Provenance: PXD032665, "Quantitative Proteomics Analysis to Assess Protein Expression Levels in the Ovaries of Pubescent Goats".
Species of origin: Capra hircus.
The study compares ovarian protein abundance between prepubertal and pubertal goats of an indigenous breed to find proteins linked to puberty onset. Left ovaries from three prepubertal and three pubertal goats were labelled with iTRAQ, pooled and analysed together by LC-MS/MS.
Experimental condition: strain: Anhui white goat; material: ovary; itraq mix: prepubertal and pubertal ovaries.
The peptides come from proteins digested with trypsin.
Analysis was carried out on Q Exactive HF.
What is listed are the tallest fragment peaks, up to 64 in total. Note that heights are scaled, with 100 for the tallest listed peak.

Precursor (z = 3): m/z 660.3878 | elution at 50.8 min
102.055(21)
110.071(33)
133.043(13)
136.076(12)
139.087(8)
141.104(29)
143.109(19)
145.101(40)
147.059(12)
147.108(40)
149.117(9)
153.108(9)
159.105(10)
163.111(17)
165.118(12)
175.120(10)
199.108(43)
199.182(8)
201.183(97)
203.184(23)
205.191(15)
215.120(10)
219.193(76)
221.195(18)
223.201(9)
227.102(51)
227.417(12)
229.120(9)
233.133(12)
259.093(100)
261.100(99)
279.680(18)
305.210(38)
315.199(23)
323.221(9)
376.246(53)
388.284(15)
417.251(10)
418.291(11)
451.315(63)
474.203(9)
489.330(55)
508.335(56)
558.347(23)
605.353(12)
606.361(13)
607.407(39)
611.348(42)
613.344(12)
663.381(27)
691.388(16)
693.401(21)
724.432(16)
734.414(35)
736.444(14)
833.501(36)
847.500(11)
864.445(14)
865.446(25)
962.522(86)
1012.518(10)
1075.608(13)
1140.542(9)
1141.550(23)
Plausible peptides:
#1 (itraq8)-AIC(pam)ALDLAPEVGK(itraq8) - 0.90
Molecular formula: C74[13C]14H151N21[15N]2O25S | Theoretical neutral mass: 1978.1383 Da | Error: +1.7 ppm | Share of listed intensity explained: 32% | Observed mass: 1978.142 Da | Order not shown by the fragments: none
Peaks accounted for: 962.522 [b_6] | 451.315 [y_1] | 508.335 [y_2] | 489.330 [b_2] | 376.246 [b_1] | 607.407 [y_3] | 305.210 [tag ion] | 833.501 [y_5] | 734.414 [b_4] | 663.381 [b_3] | 102.055 [E immonium] | 736.444 [y_4] | 1075.608 [b_7] | 847.500 [b_5] | 417.251 [y_5²⁺]